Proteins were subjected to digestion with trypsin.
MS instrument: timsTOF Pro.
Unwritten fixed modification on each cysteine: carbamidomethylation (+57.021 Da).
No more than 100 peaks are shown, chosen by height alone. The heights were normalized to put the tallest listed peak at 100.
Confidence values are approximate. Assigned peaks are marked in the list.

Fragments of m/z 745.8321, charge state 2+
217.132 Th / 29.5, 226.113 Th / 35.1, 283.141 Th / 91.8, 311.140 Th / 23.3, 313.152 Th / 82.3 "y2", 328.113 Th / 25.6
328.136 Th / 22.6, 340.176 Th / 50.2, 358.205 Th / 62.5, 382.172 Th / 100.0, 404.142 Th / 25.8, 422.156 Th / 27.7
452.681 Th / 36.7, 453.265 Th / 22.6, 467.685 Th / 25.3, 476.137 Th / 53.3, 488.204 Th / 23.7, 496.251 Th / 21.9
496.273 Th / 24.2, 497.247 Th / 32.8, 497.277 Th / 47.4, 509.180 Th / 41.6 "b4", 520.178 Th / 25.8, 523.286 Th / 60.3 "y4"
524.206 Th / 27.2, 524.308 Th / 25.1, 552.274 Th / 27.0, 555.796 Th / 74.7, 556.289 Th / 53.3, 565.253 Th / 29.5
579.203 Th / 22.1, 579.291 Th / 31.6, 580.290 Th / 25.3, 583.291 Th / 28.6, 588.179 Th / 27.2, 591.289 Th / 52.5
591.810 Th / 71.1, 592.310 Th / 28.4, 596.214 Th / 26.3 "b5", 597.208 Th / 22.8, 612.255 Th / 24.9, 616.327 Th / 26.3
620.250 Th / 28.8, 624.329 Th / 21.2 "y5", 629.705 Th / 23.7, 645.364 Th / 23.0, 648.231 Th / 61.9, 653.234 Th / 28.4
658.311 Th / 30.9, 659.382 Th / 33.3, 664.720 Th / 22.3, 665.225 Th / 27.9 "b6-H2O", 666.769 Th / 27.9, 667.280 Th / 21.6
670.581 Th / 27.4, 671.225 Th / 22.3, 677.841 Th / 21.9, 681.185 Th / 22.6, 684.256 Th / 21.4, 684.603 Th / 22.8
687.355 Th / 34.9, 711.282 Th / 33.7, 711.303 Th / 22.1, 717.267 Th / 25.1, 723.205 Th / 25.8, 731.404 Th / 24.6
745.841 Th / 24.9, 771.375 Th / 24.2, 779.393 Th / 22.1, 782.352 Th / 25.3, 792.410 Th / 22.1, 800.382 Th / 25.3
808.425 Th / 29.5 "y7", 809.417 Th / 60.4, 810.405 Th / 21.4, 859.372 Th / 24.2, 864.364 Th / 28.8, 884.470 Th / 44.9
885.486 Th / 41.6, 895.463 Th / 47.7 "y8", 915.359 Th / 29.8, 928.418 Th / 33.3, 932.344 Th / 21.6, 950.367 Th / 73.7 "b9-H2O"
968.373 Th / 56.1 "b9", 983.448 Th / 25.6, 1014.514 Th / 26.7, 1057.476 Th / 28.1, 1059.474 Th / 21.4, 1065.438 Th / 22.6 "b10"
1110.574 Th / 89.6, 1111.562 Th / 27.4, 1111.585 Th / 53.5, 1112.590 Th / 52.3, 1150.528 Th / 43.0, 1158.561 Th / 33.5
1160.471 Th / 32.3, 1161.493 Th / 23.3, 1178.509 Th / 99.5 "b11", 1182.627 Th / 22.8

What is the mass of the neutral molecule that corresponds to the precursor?
Result 1489.650 Da; calc: (m/z − 1.00728) × 2.

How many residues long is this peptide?
13 amino acid residues.

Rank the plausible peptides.
1. SYEESSPSTPIFF - 0.99

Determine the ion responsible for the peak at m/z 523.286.
m/z 523.286 represents y4, namely the last 4 residues (PIFF), charge 1+.

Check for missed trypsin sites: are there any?
Zero.